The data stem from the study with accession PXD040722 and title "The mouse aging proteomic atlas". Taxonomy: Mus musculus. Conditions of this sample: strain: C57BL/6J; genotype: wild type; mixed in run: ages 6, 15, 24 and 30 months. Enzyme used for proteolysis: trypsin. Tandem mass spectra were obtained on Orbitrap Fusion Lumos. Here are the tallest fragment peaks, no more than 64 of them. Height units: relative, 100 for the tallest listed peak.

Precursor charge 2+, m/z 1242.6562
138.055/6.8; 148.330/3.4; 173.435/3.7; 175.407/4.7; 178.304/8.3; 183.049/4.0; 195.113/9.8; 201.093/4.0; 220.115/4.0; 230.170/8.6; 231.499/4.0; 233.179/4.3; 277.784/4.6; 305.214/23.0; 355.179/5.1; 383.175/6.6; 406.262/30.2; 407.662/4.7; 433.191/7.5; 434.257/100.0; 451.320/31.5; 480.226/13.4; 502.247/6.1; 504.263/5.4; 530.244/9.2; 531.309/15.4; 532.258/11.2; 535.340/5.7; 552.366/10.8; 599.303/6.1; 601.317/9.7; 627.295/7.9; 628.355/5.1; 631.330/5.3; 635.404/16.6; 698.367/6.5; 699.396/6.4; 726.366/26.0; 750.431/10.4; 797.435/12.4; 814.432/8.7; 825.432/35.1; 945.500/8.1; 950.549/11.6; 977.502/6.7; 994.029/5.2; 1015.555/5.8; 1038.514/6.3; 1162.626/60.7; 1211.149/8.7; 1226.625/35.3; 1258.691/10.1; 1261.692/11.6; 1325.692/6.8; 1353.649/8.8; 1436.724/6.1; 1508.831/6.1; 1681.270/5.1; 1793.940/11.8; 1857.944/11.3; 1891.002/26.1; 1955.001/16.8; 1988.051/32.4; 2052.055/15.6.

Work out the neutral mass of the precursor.
Applying (m/z − 1.00728) × 2 yields 2483.298 Da.

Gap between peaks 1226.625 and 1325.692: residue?
It works out to 99.067, which fits valine (V) (residue mass 99.068).

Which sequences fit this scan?
1. (tmtpro)-EPPPGMFVVPDTVDM(ox)TK(tmtpro)	high, 99%

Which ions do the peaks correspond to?
| m/z | ion |
|---|---|
| 305.214 | whole tag |
| 383.175 | PPGM internal |
| 406.262 | a1 |
| 433.191 | PGMF internal |
| 434.257 | b1 |
| 451.320 | y1 |
| 480.226 | PPPGM internal |
| 530.244 | PPGMF internal |
| 531.309 | b2 |
| 532.258 | PGMFV internal |
| 535.340 | y2-NH3 |
| 552.366 | y2 |
| 627.295 | PPPGMF internal |
| 631.330 | PGMFVV internal |
| 635.404 | y3-CH4SO |
| 699.396 | y3 |
| 750.431 | y4-CH4SO |
| 814.432 | y4 |
| 945.500 | y15-CH4SO 2+ |
| 950.549 | y6-CH4SO |
| 977.502 | y15 2+ |
| 1162.626 | y8-CH4SO |
| 1226.625 | y8 |
| 1258.691 | b9 |
| 1261.692 | y9-CH4SO |
| 1325.692 | y9 |

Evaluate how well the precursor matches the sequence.
By calculation the m/z is 1242.6541, which means an error of +1.7 ppm.

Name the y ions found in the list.
y1, y2, y3, y4, y8, y9 and y15.